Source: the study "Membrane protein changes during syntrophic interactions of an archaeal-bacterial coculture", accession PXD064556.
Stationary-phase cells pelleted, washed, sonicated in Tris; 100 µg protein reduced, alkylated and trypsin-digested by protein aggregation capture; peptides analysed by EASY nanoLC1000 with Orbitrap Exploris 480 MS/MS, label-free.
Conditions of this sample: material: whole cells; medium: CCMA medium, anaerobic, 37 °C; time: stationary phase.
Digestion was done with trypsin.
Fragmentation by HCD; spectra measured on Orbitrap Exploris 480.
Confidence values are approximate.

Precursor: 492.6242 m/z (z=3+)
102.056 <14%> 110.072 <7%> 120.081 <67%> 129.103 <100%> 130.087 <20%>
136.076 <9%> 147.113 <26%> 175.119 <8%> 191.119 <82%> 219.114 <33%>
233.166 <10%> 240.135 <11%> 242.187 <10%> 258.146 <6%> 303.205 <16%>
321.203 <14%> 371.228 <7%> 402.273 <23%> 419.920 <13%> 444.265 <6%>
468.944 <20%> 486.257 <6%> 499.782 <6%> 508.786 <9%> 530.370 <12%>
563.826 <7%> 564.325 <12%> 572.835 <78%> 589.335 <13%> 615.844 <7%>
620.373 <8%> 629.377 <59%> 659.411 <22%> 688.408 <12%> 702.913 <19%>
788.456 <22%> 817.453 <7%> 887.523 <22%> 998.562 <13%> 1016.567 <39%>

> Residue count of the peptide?
The peptide has 13 residues.

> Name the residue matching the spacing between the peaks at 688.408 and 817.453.
The observed gap, 129.045, agrees with the residue mass of glutamate (E), 129.043.

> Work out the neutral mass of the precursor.
1474.851 Da, calculated as (m/z − 1.00728) × 3.

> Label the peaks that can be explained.
- y1 +K, 147.113
- y3 +GV, 303.205
- y4 +V, 402.273
- y5 +K, 530.370
- y6 +E, 659.411
- y7 +E, 788.456
- y8 +V, 887.523
- y8++, 444.265
- y9 +E, 1016.567
- y9++, 508.786
- y10++ +K, 572.835
- y11++ +I, 629.377
- y11+++, 419.920
- y12++ +F, 702.913
- y12+++, 468.944
- b2 +AF, 219.114
- b5 +IKE, 589.335
- b6 +V, 688.408
- b7 +E, 817.453
- b11++, 615.844
- y1-H2O, 129.103
- y1-NH3, 130.087
- y6-H2O++, 321.203
- y9-H2O, 998.562
- y9-H2O++, 499.782
- y10-H2O++, 563.826
- y10-NH3++, 564.325
- y11-H2O++, 620.373
- a2, 191.119
- int. KE-H2O, 240.135
- int. IK, 242.187
- int. KE, 258.146
- int. IKE, 371.228
- int. KEVE, 486.257
- immonium E, 102.056
- immonium F, 120.081

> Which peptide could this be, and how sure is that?
AFIKEVEEKVGVK, probability 99%